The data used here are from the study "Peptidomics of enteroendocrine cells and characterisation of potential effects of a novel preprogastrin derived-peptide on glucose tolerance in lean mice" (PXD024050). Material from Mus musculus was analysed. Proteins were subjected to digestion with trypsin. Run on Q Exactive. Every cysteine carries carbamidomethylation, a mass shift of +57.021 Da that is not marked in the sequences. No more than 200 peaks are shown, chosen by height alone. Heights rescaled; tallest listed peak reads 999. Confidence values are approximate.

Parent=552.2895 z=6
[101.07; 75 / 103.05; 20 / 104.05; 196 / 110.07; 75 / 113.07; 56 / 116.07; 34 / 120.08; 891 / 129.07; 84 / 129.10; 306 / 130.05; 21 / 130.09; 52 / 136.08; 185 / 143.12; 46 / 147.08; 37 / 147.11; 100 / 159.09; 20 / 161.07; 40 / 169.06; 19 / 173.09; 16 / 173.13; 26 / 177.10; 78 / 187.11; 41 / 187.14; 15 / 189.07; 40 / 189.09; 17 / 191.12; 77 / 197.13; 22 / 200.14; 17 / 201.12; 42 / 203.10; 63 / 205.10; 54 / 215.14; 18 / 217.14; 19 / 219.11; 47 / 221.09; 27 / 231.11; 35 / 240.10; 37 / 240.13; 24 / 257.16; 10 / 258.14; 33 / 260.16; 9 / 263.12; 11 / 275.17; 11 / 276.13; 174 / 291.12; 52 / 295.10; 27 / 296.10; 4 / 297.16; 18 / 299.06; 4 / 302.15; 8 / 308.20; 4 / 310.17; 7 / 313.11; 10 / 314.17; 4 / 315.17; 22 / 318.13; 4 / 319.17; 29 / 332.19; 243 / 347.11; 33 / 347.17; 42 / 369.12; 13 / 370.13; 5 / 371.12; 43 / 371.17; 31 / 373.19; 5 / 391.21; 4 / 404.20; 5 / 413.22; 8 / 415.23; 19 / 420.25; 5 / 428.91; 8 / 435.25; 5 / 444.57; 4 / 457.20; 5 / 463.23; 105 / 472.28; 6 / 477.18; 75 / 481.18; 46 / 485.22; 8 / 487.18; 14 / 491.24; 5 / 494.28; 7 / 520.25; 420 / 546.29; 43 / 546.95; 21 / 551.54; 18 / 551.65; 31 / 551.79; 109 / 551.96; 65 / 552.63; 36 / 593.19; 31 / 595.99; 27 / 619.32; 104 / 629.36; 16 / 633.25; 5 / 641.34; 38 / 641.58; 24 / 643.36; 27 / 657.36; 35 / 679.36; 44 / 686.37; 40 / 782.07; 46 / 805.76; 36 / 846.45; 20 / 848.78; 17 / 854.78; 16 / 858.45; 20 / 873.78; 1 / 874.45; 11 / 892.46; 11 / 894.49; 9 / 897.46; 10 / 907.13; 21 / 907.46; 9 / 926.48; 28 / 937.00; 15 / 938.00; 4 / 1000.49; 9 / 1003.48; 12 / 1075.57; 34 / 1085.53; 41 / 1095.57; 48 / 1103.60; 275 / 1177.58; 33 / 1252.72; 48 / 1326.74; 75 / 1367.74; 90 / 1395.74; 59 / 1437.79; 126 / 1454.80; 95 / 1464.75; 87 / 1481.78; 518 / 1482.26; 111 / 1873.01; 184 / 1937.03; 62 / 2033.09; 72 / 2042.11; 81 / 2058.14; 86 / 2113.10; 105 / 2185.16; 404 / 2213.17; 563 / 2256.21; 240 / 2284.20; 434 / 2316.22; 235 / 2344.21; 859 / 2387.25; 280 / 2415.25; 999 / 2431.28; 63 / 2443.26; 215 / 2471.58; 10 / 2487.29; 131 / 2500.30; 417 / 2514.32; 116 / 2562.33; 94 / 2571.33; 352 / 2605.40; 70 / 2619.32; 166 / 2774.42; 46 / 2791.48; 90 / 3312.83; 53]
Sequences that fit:
1. AGFAGDDAPRAVFPSIVGRPRHQGVMVGMGQK, 0.90
Modified residues: none
Molecular formula: C144H230N46O40S2
Explained intensity: 27%
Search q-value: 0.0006
Residues whose order the peaks leave open: A1-G2, G5-D6, D7-P14, S15-M26
Ions assigned:
101.07,a2
104.05,immonium M
110.07,immonium H
120.08,immonium F
129.07,b2
129.10,y1-H2O
130.09,y1-NH3
147.11,y1
257.16,y2-H2O
258.14,y2-NH3
275.17,y2
276.13,b3
310.17,y6^2
315.17,y3-NH3
319.17,a4
332.19,y3
347.17,b4
463.23,y4
520.25,y5
619.32,y6
897.46,b26^3
1395.74,y26^2
1481.78,y28^2
1937.03,y18